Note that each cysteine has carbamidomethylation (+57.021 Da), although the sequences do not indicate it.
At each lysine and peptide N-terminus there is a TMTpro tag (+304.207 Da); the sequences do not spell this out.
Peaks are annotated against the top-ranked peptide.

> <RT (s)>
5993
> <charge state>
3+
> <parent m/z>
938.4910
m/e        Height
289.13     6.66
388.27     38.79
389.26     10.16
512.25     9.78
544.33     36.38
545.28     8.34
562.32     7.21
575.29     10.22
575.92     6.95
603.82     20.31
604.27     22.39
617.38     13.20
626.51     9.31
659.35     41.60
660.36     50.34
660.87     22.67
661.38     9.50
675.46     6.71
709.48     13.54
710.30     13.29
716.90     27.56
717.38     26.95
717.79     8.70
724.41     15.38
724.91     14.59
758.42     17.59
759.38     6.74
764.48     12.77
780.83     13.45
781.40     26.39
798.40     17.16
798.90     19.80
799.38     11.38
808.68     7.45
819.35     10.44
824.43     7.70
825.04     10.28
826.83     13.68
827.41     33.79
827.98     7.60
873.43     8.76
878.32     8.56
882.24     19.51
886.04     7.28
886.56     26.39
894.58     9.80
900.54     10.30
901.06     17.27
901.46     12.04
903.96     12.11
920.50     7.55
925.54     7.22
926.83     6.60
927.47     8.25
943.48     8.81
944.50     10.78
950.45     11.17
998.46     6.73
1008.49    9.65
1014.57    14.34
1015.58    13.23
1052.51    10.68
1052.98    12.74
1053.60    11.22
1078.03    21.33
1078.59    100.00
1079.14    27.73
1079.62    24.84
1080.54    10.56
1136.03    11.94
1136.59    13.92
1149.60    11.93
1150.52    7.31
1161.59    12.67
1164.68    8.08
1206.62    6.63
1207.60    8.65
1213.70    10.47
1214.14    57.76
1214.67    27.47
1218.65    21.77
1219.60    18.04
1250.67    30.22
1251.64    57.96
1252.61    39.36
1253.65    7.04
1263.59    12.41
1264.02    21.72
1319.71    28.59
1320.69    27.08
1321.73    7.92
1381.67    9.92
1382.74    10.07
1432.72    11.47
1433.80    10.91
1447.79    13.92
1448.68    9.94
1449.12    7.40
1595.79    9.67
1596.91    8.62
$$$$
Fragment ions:
289.13  y2
388.27  y3
544.33  y5
659.35  y6
758.42  y7
886.56  y8
943.48  y9
1014.57  y10
1161.59  y11
1218.65  y12
1381.67  y13
998.46  y19(2+)
950.45  b6
1078.59  b7
1149.60  b8
1206.62  b9
1319.71  b10
660.36  b10(2+)
1432.72  b11
1595.79  b12
798.40  b12(2+)
827.41  b13(2+)
900.54  b14(2+)
1078.03  b18(2+)
1213.70  b21(2+)
925.54  y9-H2O
389.26  y3 iso1
545.28  y5 iso1
759.38  y7 iso1
1150.52  b8 iso1
1219.60  y12 iso1
1320.69  b10 iso1
1382.74  y13 iso1
1433.80  b11 iso1
1596.91  b12 iso1
Top hit: NTVEAMQAGILYGFAGQVDGVVNR
Est. probability: 0.99
Modifications: only the fixed ones
Molecular formula: C117[13C]7H198N32[15N]2O38S
Share of listed intensity explained: 41%
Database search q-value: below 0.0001
Precursor neutral mass: 2812.451 Da
Order not fixed by the main ion series: N1-A5, G20-V21, N23-R24

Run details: Organism(s): Streptomyces formicae. Experimental condition: material: whole-cell biomass; medium: SFM agar; time: 5 days growth. Protein cleavage by trypsin. MS2 spectra: CID, acquired on Orbitrap Eclipse. Fragment tolerance: 0.5 m/z.